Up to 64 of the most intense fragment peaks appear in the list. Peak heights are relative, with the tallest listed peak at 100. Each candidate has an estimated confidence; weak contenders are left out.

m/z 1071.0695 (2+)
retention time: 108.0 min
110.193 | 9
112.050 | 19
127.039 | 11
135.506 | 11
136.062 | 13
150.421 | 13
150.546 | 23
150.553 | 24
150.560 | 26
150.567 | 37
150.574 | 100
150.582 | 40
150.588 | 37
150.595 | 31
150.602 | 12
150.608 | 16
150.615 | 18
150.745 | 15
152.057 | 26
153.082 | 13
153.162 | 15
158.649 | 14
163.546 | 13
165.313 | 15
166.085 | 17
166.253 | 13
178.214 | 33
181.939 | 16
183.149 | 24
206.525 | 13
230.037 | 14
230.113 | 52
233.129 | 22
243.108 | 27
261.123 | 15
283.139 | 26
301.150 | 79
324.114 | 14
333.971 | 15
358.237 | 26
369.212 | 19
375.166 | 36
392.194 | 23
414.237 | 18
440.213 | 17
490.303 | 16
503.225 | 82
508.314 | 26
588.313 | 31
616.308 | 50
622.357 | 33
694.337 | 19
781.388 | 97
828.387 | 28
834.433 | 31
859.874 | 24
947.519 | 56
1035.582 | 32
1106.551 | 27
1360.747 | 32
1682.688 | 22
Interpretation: SAAALPSPILNPDIPYNQLF
P(correct): 90%
Taxon: Homo sapiens
Neutral mass: 2140.124 Da
Peak assignments:
166.085,y1
781.388,y6
1106.551,y9
230.113,b3
301.150,b4
414.237,b5
1035.582,b11
1360.747,b14
283.139,b4-H2O
369.212,internal ALPS
375.166,internal PYN
440.213,internal LNPD
503.225,internal PYNQ
508.314,internal PSPIL
616.308,internal PYNQL
622.357,internal PSPILN

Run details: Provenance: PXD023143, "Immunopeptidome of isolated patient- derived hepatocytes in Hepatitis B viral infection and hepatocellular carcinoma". The sample derives from Homo sapiens. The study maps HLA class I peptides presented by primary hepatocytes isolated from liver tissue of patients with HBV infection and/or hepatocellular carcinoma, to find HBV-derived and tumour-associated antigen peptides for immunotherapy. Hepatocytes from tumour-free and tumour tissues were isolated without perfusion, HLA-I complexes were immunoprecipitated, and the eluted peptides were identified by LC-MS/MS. Protease treatment was omitted before the peptides were measured. Setup: Orbitrap Fusion Lumos, HCD.